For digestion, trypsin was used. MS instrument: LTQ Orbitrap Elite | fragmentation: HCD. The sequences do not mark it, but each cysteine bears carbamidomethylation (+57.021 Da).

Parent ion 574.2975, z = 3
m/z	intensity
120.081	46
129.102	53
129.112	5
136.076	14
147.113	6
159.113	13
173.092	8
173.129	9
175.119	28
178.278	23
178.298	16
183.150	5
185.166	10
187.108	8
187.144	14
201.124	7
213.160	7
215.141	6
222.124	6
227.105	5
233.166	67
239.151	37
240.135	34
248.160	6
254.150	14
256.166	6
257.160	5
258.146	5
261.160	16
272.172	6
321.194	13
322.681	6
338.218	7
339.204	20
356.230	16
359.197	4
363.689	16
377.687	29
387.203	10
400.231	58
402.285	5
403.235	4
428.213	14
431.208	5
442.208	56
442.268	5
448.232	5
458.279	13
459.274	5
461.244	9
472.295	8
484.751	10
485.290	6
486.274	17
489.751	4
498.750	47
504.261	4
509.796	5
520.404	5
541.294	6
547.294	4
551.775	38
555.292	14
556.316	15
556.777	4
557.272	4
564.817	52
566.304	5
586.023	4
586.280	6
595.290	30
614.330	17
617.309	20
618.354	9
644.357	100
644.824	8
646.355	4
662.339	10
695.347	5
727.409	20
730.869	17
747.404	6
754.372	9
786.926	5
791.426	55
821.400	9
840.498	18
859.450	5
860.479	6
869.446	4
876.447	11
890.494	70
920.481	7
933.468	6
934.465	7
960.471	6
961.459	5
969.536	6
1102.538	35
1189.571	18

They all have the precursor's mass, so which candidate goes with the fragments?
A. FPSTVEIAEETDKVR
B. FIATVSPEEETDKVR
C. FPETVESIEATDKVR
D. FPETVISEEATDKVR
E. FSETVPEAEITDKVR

Option B: FIATVSPEEETDKVR. Number of matched b and y ions: 5 for A, 13 for B, 3 for C, 3 for D and 4 for E.

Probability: 0.99
Matched peaks: imm(F) (120.081), imm(R) (129.112), y1 (175.119), a2 (233.166), y2-NH3 (257.160), b2 (261.160), y3 (402.285), y9(2+) (551.775), y10-H2O(2+) (586.280), y10(2+) (595.290), y5 (618.354), y11(2+) (644.824), y12(2+) (695.347), y13(2+) (730.869), y6 (747.404), y7 (876.447), y9 (1102.538), y10 (1189.571)
Another precursor seems to contribute: SRFPEHELIVDPQR [z=3] - y3 (400.231), y5 (614.330), b5 (617.309), y6 (727.409), y7 (840.498), y8 (969.536)